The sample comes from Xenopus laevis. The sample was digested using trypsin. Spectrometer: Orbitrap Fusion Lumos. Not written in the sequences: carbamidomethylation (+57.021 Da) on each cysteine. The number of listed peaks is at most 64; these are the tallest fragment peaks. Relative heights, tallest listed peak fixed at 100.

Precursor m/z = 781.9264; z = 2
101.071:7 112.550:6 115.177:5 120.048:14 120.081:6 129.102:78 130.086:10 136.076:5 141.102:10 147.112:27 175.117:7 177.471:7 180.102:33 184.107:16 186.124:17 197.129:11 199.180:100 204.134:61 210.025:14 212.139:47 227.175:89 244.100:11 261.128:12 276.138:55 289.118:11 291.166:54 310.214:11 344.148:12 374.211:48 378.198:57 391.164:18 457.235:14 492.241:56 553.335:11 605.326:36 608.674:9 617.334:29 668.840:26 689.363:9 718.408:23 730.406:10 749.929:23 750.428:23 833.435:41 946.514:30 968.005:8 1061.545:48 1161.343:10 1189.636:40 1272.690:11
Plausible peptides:
#1 ILM(ox)KDIDILNSSGK	0.99
Modified residues: oxidation on M3; Elemental formula: C67H119N17O23S; Theoretical neutral mass: 1561.8385 Da; Error: -0.2 ppm; Intensity explained: 79%; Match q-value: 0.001
Matched peaks: 129.10 = y1-H2O, 130.09 = y1-NH3, 147.11 = y1, 186.12 = y2-H2O, 199.18 = a2, 204.13 = y2, 227.18 = b2, 261.13 = internal-LM(ox), 276.14 = internal-M(ox)K, 291.17 = y3, 310.21 = b3-CH4SO, 374.21 = b3, 378.20 = y4, 391.16 = internal-M(ox)KD, 492.24 = y5, 553.34 = b5-CH4SO, 605.33 = y6, 617.33 = b5, 668.84 = y12++, 718.41 = y7, 749.93 = precursor-CH4SO++, 750.43 = precursor-CH4SO++ isotope, 833.44 = y8, 946.51 = y9, 1061.55 = y10, 1189.64 = y11, 1272.69 = b11